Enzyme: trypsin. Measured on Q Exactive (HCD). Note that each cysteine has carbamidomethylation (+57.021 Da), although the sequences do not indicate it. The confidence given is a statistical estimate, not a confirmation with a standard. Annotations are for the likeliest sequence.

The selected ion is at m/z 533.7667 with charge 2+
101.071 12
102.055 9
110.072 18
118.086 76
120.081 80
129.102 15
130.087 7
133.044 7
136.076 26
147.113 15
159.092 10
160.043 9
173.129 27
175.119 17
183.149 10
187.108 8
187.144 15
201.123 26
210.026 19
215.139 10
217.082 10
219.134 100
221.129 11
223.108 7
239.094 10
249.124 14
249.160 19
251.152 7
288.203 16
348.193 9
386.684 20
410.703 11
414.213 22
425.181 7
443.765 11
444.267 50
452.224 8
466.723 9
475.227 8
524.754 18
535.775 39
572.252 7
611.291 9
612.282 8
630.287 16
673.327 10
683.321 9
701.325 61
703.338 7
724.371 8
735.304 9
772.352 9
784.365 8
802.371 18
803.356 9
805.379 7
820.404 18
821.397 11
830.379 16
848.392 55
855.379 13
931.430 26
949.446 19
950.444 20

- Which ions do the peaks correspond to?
  118.09 [y1], 219.13 [y2], 414.21 [b3], 630.29 [b5], 701.33 [b6], 848.39 [b7], 949.45 [b8], 475.23 [b8²⁺], 201.12 [y2-H2O], 348.19 [y3-H2O], 386.68 [y7-H2O²⁺], 612.28 [b5-H2O], 683.32 [b6-H2O], 830.38 [b7-H2O], 931.43 [b8-H2O], 249.16 [a2], 673.33 [a6], 524.75 [precursor-H2O²⁺], 217.08 [internal SE], 221.13 [internal FT-CO], 249.12 [internal FT], 425.18 [internal HSEA], 102.06 [E immonium], 110.07 [H immonium], 120.08 [F immonium], 136.08 [Y immonium], 950.44 [b8+i]

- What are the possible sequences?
  LYHSEAFTV (98%)

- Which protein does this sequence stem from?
  Alpha-1-antitrypsin (SERPINA1, P01009), residues 161 to 169.

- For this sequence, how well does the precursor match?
  The calculated value is m/z 533.7638, and the resulting error is +5.4 ppm.

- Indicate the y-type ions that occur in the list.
  y1 and y2.